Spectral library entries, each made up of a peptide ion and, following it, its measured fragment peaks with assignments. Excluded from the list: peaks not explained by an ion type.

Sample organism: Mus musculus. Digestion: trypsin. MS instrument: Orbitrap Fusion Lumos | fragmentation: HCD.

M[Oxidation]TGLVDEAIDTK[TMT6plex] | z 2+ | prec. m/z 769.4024
peak 185.092 9 "b2-CH4SO"
peak 221.095 9 "a2"
peak 230.170 30 "whole tag"
peak 231.080 8 "b2-H2O"
peak 242.113 3 "b3-CH4SO"
peak 245.077 7 "internal DE"
peak 249.090 100 "b2"
peak 254.150 5 "internal TGL-H2O"
peak 272.161 6 "internal TGL"
peak 288.102 13 "b3-H2O"
peak 306.112 32 "b3"
peak 316.114 7 "internal DEA"
peak 344.145 4 "internal VDE"
peak 355.198 5 "b4-CH4SO"
peak 376.276 29 "y1"
peak 391.201 21 "a4"
peak 401.185 7 "b4-H2O"
peak 415.183 3 "internal VDEA"
peak 419.196 22 "b4"
peak 459.313 3 "y2-H2O"
peak 477.324 98 "y2"
peak 490.269 5 "a5"
peak 500.254 3 "b5-H2O"
peak 518.264 3 "b5"
peak 574.340 4 "y3-H2O"
peak 592.351 69 "y3"
peak 636.355 6 "y10-H2O++"
peak 705.434 46 "y4"
peak 776.472 45 "y5"
peak 887.504 11 "y6-H2O"
peak 905.514 33 "y6"
peak 1002.529 6 "y7-H2O"
peak 1003.518 3 "y7-NH3"
peak 1020.541 76 "y7"
peak 1101.598 6 "y8-H2O"
peak 1119.609 41 "y8"
peak 1232.693 7 "y9"
peak 1289.713 9 "y10"
Assignment confidence: almost certain

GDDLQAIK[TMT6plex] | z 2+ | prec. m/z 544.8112
peak 145.061 5 "a2"
peak 172.108 2 "internal QA-CO"
peak 173.056 19 "b2"
peak 200.103 3 "internal QA"
peak 201.123 14 "internal DL-CO"
peak 229.118 4 "internal DL"
peak 230.170 18 "whole tag"
peak 231.061 5 "internal DD"
peak 242.150 7 "internal LQ"
peak 270.072 9 "b3-H2O"
peak 288.083 56 "b3"
peak 313.187 2 "internal LQA"
peak 357.177 2 "internal DLQ"
peak 359.250 2 "y1-NH3"
peak 373.172 12 "a4"
peak 376.276 93 "y1"
peak 383.156 2 "b4-H2O"
peak 401.167 6 "b4"
peak 472.204 2 "internal DDLQ"
peak 489.360 72 "y2"
peak 542.387 1 "y3-H2O"
peak 560.397 100 "y3"
peak 582.251 1 "b6-H2O"
peak 600.262 2 "b6"
peak 670.445 7 "y4-H2O"
peak 671.429 30 "y4-NH3"
peak 688.456 37 "y4"
peak 801.540 2 "y5"
Assignment confidence: almost certain

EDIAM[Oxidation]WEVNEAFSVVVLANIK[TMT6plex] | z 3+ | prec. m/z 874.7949
peak 120.081 32 "immonium F"
peak 159.091 7 "immonium W"
peak 230.170 35 "whole tag"
peak 359.249 7 "y1-NH3"
peak 376.276 100 "y1"
peak 429.199 10 "b4"
peak 489.361 30 "y2"
peak 558.226 7 "b5-H2O"
peak 576.234 8 "b5"
peak 603.404 36 "y3"
peak 674.440 41 "y4"
peak 734.322 6 "a6"
peak 762.307 9 "b6"
peak 787.526 24 "y5"
peak 886.593 16 "y6"
peak 891.353 9 "b7"
peak 985.663 8 "y7"
peak 990.422 10 "b8"
peak 1233.511 11 "b10"
peak 1304.545 12 "b11"
Assignment confidence: almost certain

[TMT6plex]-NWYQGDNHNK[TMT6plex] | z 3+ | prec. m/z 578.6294
peak 136.076 33 "immonium Y"
peak 230.170 90 "whole tag"
peak 252.109 11 "internal NH"
peak 314.193 22 "y3++"
peak 316.219 8 "a1"
peak 344.213 34 "b1"
peak 376.276 50 "y1"
peak 473.293 14 "y2-NH3"
peak 490.319 100 "y2"
peak 502.298 26 "a2"
peak 530.293 59 "b2"
peak 572.956 14 "prec-NH3+++"
peak 627.378 15 "y3"
peak 665.361 18 "a3"
peak 693.356 46 "b3"
peak 741.421 9 "y4"
peak 821.415 26 "b4"
peak 878.435 13 "b5"
peak 896.443 9 "y6-NH3"
peak 913.469 14 "y6"
peak 976.436 8 "b6-NH3"
peak 993.463 53 "b6"
peak 1024.503 8 "y7-NH3"
peak 1079.512 8 "a7"
peak 1107.505 33 "b7"
Assignment confidence: almost certain

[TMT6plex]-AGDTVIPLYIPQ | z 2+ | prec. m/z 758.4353
peak 136.076 11 "immonium Y"
peak 147.076 24 "y1"
peak 183.149 10 "internal IP-CO"
peak 211.144 14 "internal IP"
peak 227.103 7 "y2-NH3"
peak 230.170 8 "whole tag"
peak 244.129 83 "y2"
peak 273.213 1 "a1"
peak 301.208 2 "b1"
peak 357.214 2 "y3"
peak 358.229 1 "b2"
peak 374.208 7 "internal PLY"
peak 473.256 26 "b3"
peak 546.309 3 "a4"
peak 556.293 3 "b4-H2O"
peak 574.304 32 "b4"
peak 645.378 23 "a5"
peak 655.362 6 "b5-H2O"
peak 673.372 96 "b5"
peak 768.446 3 "b6-H2O"
peak 786.456 100 "b6"
peak 883.509 8 "b7"
peak 968.598 7 "a8"
peak 996.593 29 "b8"
peak 1131.661 7 "a9"
peak 1159.656 10 "b9"
peak 1272.742 1 "b10"
Assignment confidence: almost certain

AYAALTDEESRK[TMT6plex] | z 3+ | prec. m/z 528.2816
peak 136.076 100 "immonium Y"
peak 143.081 4 "internal AA"
peak 157.134 7 "internal AL-CO"
peak 185.128 3 "internal AL"
peak 207.113 90 "a2"
peak 217.082 4 "internal TD"
peak 230.170 21 "whole tag"
peak 235.108 46 "b2"
peak 256.166 4 "internal AAL"
peak 306.145 19 "b3"
peak 310.208 11 "y3++"
peak 374.730 6 "y4++"
peak 376.276 18 "y1"
peak 439.251 24 "y5++"
peak 439.752 26 "y5++ isotope"
peak 496.765 8 "y6++"
peak 515.351 3 "y2-NH3"
peak 547.288 21 "y7++"
peak 602.382 10 "y3-NH3"
peak 603.830 18 "y8++"
peak 639.349 17 "y9++"
peak 674.867 25 "y10++"
peak 731.425 7 "y4-NH3"
peak 860.468 4 "y5-NH3"
peak 975.494 6 "y6-NH3"
peak 976.496 6 "y6-NH3 isotope"
peak 1076.544 5 "y7-NH3"
peak 1093.567 5 "y7"
Assignment confidence: almost certain